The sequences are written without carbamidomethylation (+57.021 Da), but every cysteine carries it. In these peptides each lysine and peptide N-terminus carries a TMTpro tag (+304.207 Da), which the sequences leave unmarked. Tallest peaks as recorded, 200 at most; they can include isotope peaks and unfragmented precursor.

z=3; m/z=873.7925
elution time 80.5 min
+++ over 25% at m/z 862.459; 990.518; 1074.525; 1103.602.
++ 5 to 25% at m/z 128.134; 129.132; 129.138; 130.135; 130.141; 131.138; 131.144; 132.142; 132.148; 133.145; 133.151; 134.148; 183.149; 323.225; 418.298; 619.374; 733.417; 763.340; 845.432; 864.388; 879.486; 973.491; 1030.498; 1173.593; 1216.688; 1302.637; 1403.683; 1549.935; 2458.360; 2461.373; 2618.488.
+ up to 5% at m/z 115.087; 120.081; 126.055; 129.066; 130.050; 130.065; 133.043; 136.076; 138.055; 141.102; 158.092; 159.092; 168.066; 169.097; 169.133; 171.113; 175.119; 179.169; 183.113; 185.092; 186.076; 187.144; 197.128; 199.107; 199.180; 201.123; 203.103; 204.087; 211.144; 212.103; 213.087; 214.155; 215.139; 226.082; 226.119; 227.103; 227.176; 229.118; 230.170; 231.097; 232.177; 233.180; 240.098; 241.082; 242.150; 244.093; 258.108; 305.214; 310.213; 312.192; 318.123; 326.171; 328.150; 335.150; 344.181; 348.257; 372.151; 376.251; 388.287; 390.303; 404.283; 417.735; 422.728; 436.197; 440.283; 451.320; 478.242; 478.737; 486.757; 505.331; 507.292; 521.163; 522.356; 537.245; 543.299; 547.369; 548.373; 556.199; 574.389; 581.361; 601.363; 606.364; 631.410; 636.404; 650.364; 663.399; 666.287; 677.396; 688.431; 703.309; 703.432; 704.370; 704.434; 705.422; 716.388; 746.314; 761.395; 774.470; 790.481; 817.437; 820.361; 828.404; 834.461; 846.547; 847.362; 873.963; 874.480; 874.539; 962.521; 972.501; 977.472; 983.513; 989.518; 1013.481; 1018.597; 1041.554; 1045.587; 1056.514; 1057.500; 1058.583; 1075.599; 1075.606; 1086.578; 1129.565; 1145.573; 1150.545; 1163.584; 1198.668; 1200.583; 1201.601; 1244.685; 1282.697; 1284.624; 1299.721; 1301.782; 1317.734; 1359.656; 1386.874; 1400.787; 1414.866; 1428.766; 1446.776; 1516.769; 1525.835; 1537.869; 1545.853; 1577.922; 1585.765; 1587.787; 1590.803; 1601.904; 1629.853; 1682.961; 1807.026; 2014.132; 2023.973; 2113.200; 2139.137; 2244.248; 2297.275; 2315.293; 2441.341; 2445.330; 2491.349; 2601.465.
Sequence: LSNNEQILTEVPITPETTCR [0.99]
Chemical formula: C105[13C]7H188N28[15N]2O39S; Precursor error: +0.4 ppm; Explained intensity: 79%; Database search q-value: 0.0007; Protein: Protein phosphatase 1, regulatory subunit 13B (Ppp1r13b, A0ABK0LM46); Species: Rattus norvegicus; Precursor neutral mass: 2618.356 Da; Termini: one end was not made by the enzyme
Marked peaks:
128.134  reporter
129.132  reporter
129.138  reporter
130.135  reporter
130.141  reporter
131.138  reporter
131.144  reporter
132.142  reporter
132.148  reporter
133.043  imm(C(cam))
133.145  reporter
133.151  reporter
134.148  reporter
158.092  y1-NH3+
169.133  VP-CO internal
171.113  TP-CO internal
175.119  y1+
183.149  PI-CO internal
185.092  TT-H2O internal
187.144  LT-CO internal
197.128  VP internal
199.107  TP internal
199.180  IL-CO internal
201.123  EV-CO internal
203.103  TT internal
211.144  PI internal
213.087  TE-H2O internal
214.155  QI-CO internal
215.139  LT internal
226.082  NE-H2O internal
227.103  PE internal
227.176  IL internal
229.118  EV internal
231.097  TE internal
240.098  EQ-H2O internal
242.150  QI internal
244.093  NE internal
258.108  EQ internal
305.214  intact tag
310.213  VPI internal
312.192  PIT internal
318.123  y2-NH3+
326.171  EVP internal
328.150  TPE internal
335.150  y2+
344.181  LTE internal
372.151  NEQ internal
390.303  a1+
418.298  b1+
436.197  y3+
505.331  b2+
537.245  y4+
601.363  b3-H2O+
619.374  b3+
666.287  y5+
705.422  a4+
716.388  b4-NH3+
733.417  b4+
746.314  y6-NH3+
763.340  y6+
834.461  a5+
845.432  b5-NH3+
847.362  y7-NH3+
862.459  b5+
864.388  y7+
962.521  a6+
972.501  b6-H2O+
973.491  b6-NH3+
977.472  y8+
990.518  b6+
1056.514  y9-H2O+
1057.500  y9-NH3+
1074.525  y9+
1075.606  a7+
1086.578  b7-NH3+
1103.602  b7+
1173.593  y10+
1198.668  b8-H2O+
1216.688  b8+
1284.624  y11-H2O+
1299.721  b9-H2O+
1302.637  y11+
1317.734  b9+
1403.683  y12+
1428.766  b10-H2O+
1446.776  b10+
1516.769  y13+
1545.853  b11+
1629.853  y14+

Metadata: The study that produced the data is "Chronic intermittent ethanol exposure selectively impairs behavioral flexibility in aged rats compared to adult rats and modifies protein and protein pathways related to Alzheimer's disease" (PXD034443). Origin (species): Rattus norvegicus. The sample: material: hippocampus; time: aged (70 weeks old at start); tmt mix: ethanol gavage and water gavage rats; fraction: 19. Proteolytic enzyme: trypsin. Spectra from Q Exactive HF.